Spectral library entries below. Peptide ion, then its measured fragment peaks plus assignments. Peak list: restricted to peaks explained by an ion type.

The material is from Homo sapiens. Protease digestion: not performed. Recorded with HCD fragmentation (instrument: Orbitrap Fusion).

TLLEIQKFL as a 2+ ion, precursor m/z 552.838
• 84.045 — 8 Imm-E-H2O
• 84.081 — 20 Imm-K-NH3
• 86.097 — 93 Imm-L/I
• 101.071 — 16 Imm-Q
• 120.081 — 49 Imm-F
• 132.103 — 28 y1
• 187.145 — 100 a2
• 197.130 — 4 b2-H2O
• 215.140 — 60 b2
• 242.151 — 10 int IQ
• 243.135 — 18 int LE
• 257.162 — 5 int QK
• 279.172 — 11 y2
• 328.225 — 9 b3
• 356.220 — 4 int LLE
• 370.247 — 4 int IQK
• 371.195 — 4 int EIQ
• 407.268 — 12 y3
• 445.774 — 11 y7^2
• 457.269 — 9 b4
• 487.294 — 14 b8^2
• 517.317 — 6 y4-H2O
• 535.328 — 8 y4
• 543.835 — 4 p-H2O^2
• 570.354 — 5 b5
• 648.413 — 12 y5
• 698.413 — 5 b6
• 759.445 — 10 y6-H2O
• 777.456 — 18 y6
• 826.511 — 14 b7
• 890.541 — 38 y7
• 973.578 — 17 b8
Assignment confidence: 99%

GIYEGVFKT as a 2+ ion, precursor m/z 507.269
• 84.081 — 21 Imm-K-NH3
• 86.096 — 100 Imm-L/I
• 120.065 — 17 y1
• 120.081 — 36 Imm-F
• 136.076 — 87 Imm-Y
• 143.118 — 97 a2
• 159.076 — 7 int EG-CO
• 171.113 — 30 b2
• 187.071 — 6 int EG
• 248.161 — 20 y2
• 265.118 — 16 int YE-CO
• 276.171 — 29 int FK
• 286.140 — 5 int EGV
• 293.114 — 19 int YE
• 334.176 — 9 b3
• 350.135 — 16 int YEG
• 395.229 — 13 y3
• 422.216 — 24 y7^2
• 447.740 — 20 b8^2
• 449.203 — 4 int YEGV
• 463.219 — 6 b4
• 498.263 — 13 p-H2O^2
• 551.319 — 28 y5
• 619.309 — 10 b6
• 662.351 — 4 y6-H2O
• 680.361 — 21 y6
• 766.376 — 15 b7
• 825.414 — 4 y7-H2O
• 843.424 — 68 y7
• 894.471 — 11 b8
Assignment confidence: 99%